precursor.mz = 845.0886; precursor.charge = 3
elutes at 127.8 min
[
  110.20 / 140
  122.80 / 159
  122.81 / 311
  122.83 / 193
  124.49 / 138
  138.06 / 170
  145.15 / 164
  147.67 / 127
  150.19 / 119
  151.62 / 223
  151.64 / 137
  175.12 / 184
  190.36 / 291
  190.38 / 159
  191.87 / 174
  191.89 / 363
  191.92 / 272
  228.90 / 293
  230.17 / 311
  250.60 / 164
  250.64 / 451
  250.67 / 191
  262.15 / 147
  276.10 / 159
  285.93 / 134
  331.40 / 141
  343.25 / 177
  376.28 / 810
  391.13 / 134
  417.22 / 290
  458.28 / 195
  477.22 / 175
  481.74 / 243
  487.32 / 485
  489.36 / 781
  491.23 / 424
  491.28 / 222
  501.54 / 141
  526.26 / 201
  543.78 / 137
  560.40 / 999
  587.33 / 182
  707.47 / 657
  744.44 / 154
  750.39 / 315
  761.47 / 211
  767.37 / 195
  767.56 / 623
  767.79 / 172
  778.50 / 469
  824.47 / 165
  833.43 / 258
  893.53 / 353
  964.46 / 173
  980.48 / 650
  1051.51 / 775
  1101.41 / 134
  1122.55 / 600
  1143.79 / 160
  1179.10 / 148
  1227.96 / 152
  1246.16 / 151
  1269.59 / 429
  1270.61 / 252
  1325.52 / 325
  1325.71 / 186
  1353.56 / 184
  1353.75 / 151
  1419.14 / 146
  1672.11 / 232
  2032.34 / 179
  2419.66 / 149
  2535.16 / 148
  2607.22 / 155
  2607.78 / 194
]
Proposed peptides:
* [TMT6plex]-IDEYTEAAM[Oxidation]QDQDAFALK[TMT6plex]	confident
Chemical formula: C105[13C]8H175N23[15N]2O38S; Monoisotopic mass: 2532.2460 Da; Precursor error: -0.8 ppm; Explained intensity: 40%; Backbone bonds with an ion: 14 of 17; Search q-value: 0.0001; Protein match: Pyruvate kinase (pyk, A0A7Y7UHL5); Position in protein: 334-351; Taxon: Lacticaseibacillus rhamnosus; Observed mass: 2532.244 Da
Marked peaks: y3 = 560.40, y1 = 376.28, y2 = 489.36, b7 = 1051.51, y4 = 707.47, b6 = 980.48, b8 = 1122.55, y5 = 778.50, b9 = 1269.59, y6 = 893.53, b4 = 750.39, intact tag = 230.17, b5-H2O = 833.43, b2 = 458.28, b3 = 587.33, b1 = 343.25, internal M[Oxidation]QD = 391.13

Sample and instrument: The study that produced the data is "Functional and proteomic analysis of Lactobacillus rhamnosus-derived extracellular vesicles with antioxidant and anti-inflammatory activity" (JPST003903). In terms of species, the sample is from Lacticaseibacillus rhamnosus. Recorded for this sample: strain: BS-Pro-8 (KCTC 15876BP); material: bacterial vesicles (extracellular vesicles and cell-derived vesicles, pooled); method: TMT 6-plex, nano-LC C18, Orbitrap Exploris 480; tmt channels: extracellular vesicles and cell-derived vesicles. The proteins were cleaved with trypsin. Fragment ions were generated by HCD.